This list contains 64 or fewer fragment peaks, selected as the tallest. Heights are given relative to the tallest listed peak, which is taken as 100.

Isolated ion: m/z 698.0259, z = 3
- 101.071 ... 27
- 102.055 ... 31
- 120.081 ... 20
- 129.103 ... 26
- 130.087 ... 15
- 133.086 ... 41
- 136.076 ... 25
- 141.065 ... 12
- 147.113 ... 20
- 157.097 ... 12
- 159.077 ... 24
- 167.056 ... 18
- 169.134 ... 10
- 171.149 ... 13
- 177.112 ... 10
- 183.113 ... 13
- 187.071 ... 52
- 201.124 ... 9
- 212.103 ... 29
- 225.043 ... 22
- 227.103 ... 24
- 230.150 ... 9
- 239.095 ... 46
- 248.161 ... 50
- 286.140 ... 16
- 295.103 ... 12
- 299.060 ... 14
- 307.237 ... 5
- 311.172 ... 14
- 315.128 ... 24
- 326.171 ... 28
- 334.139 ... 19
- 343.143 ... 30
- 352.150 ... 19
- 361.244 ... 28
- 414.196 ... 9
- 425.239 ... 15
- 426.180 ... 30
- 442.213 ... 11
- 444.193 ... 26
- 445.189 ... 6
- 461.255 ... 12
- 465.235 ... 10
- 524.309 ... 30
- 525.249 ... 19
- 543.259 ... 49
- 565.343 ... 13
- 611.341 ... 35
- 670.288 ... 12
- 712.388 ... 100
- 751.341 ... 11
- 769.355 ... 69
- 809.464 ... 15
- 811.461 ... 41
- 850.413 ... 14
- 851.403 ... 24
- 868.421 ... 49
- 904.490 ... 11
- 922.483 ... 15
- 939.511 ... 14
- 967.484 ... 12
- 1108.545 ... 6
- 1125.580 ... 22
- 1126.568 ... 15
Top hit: VPNMTPEVVGEQVTSYLTK
Certainty: confident
Mods: none | Calculated mass: 2091.0558 Da | Precursor error: +0.0 ppm | Bond coverage: 14 of 18 | Residues the ladder does not order: V1-N3, P6-E7, G10-E11
Annotation: y1 +K at 147.113, y2 +T at 248.161, y3 +L at 361.244, y4 +Y at 524.309, y5 +S at 611.341, y6 +T at 712.388, y7 +V at 811.461, y8 +Q at 939.511, y10 +GE at 1125.580, b3 +VPN at 311.172, b4 +M at 442.213, b5 +T at 543.259, b7 +PE at 769.355, b8 +V at 868.421, b9 +V at 967.484, y1-H2O at 129.103, y1-NH3 at 130.087, y2-H2O at 230.150, y8-NH3 at 922.483, y8-H2O 2+ at 461.255, y10-NH3 at 1108.545, b5-H2O at 525.249, b7-H2O at 751.341, b8-H2O at 850.413, b8-NH3 at 851.403, a2 at 169.134, internal-VG at 157.097, internal-GE-CO at 159.077, internal-VT-H2O at 183.113, internal-GE at 187.071, internal-VT at 201.124, internal-PN at 212.103, internal-PE at 227.103, internal-VGE at 286.140, internal-GEQ at 315.128, internal-PEV at 326.171, internal-TSY-H2O at 334.139, internal-PNM at 343.143, internal-TSY at 352.150, internal-VGEQ at 414.196, internal-PEVV at 425.239, internal-PNMT at 444.193, internal-TSYL at 465.235, internal-PNMTPE at 670.288, imm(Q) at 101.071, imm(E) at 102.055, imm(Y) at 136.076

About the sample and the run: Material from Homo sapiens was analysed. Recorded for this sample: material: primary macrophages; treatment: influenza A virus infection (H3N2 Udorn); time: 6 h; extract: phosphopeptide enrichment (iron affinity); method: Q Exactive positive DDA top10 HCD, 110 min gradient. MS2 fragmentation method: HCD.